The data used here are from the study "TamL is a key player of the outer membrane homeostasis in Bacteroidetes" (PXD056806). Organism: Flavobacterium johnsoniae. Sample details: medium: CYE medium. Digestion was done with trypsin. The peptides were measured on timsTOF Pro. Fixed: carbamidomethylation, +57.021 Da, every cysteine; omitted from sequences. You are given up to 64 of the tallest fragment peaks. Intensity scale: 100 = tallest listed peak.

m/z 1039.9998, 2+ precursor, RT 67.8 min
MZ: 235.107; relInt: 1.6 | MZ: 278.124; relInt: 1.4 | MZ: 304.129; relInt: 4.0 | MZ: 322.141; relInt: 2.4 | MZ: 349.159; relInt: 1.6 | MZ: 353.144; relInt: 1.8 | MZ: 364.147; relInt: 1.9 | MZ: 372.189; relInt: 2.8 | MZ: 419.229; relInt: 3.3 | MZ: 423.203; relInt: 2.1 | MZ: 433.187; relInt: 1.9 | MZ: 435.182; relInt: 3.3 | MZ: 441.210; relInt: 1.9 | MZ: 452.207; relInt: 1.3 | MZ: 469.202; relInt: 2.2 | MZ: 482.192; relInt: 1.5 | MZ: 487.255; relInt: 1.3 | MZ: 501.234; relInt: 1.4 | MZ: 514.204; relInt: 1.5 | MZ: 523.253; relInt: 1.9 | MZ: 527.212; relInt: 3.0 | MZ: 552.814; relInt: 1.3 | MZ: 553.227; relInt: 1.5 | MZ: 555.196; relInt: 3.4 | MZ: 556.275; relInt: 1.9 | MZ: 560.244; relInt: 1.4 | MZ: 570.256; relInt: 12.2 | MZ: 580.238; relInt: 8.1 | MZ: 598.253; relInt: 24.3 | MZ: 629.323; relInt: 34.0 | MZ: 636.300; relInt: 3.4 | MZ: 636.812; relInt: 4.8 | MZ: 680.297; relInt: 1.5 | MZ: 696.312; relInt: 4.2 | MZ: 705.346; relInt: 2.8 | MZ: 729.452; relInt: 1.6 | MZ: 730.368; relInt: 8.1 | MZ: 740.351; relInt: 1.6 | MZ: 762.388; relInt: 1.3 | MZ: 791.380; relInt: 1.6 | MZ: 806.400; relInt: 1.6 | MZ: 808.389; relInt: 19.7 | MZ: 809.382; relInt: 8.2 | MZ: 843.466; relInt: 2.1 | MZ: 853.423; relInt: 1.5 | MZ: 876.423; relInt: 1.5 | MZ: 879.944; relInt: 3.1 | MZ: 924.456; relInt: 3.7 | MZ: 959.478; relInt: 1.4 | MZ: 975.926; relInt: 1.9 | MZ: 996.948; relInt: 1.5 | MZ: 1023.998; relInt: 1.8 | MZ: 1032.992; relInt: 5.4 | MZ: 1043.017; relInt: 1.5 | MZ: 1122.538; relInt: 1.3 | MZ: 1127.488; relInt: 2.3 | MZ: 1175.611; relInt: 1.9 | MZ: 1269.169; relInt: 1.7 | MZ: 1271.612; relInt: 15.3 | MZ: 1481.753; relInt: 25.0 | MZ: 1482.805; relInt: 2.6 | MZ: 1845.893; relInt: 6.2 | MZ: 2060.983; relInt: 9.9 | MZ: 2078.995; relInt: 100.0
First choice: AYSFEPIPTDDLTPEQQK (prob. 90%)
Theoretical neutral mass: 2077.9844 Da
Matched intensity: 69%
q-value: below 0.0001
Observed mass: 2077.985 Da
Peak assignments: 2078.995 -> prec, 629.323 -> y(5), 1481.753 -> y(13), 598.253 -> b(5), 808.389 -> b(7), 1271.612 -> y(11), 570.256 -> a(5), 580.238 -> b(5)-H2O, 730.368 -> y(6), 304.129 -> b(3)-H2O, 636.300 -> y(11)^2+, 527.212 -> internal YSFE, 322.141 -> b(3), 469.202 -> b(4), 843.466 -> y(7), 235.107 -> b(2), 487.255 -> internal FEPI